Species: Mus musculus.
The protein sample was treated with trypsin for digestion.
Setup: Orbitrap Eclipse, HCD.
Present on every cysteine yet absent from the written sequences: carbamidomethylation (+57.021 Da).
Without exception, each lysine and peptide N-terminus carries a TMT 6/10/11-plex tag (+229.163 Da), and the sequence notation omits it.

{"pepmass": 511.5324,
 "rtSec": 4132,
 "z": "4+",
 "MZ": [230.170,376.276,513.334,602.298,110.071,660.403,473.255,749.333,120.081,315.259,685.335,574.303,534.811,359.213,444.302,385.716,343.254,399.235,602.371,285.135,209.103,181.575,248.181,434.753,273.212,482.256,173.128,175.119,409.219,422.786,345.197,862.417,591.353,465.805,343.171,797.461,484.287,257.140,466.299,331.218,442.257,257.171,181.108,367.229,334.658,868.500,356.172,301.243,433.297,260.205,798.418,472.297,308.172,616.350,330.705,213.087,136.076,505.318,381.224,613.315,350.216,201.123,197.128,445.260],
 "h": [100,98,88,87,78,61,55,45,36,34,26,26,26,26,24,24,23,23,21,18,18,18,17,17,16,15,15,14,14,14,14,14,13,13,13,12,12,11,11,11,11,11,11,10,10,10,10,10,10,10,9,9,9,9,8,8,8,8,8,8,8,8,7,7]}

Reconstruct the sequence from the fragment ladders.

Precursor m/z = 511.5324, charge = 4+, neutral mass = 2042.100 Da.

From the C-terminus, the y series, with water plus one proton (19.018) as its origin:
y1 376.276: +357.258 = K(+229.16)
y2 513.334: +137.058 = H
y3 660.403: +147.069 = F
y4 797.461: +137.058 = H
y5 868.500: +71.039 = A
Subtracting the last y ion from MH+: 1174.61 = an unassigned stretch

b ions read from the N-terminal end; the starting point is a proton (1.007):
b1 359.213: +358.206 = E with the terminal +229.16
b2 473.255: +114.042 = N
b3 602.298: +129.043 = E
b4 749.333: +147.035 = M(+15.99)
b5 862.417: +113.084 = L/I

Given the precursor mass, the b ion at 862.417 and the y ion at 868.500 break bonds that are 313.20 apart: an unassigned stretch

These steps get as far as ENEM[Oxidation]L[gap 313.20]AHFHK, leaving the gaps open. Mass does not tell L from I, so L stands for either.

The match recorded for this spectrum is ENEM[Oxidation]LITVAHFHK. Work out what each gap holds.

313.20 Da is ITV, whose residues add up to 313.200.
Whole peptide: calculated 2042.102 Da, measured 2042.100.

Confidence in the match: 99%
Annotation: 376.276 -> y1 | 513.334 -> y2 | 257.171 -> y2^2+ | 660.403 -> y3 | 330.705 -> y3^2+ | 797.461 -> y4 | 399.235 -> y4^2+ | 868.500 -> y5 | 434.753 -> y5^2+ | 484.287 -> y6^2+ | 534.811 -> y7^2+ | 591.353 -> y8^2+ | 359.213 -> b1 | 473.255 -> b2 | 602.298 -> b3 | 749.333 -> b4 | 862.417 -> b5 | 685.335 -> b4-64 | 798.418 -> b5-64 | 331.218 -> a1 | 445.260 -> a2 | 574.303 -> a3 | 173.128 -> internal TV-28 | 181.108 -> internal AH-28 | 201.123 -> internal TV | 209.103 -> internal AH | 257.140 -> internal HF-28 | 285.135 -> internal HF | 308.172 -> internal VAH | 356.172 -> internal AHF | 409.219 -> internal TVAH | 110.071 -> H immonium | 120.081 -> F immonium | 230.170 -> intact tag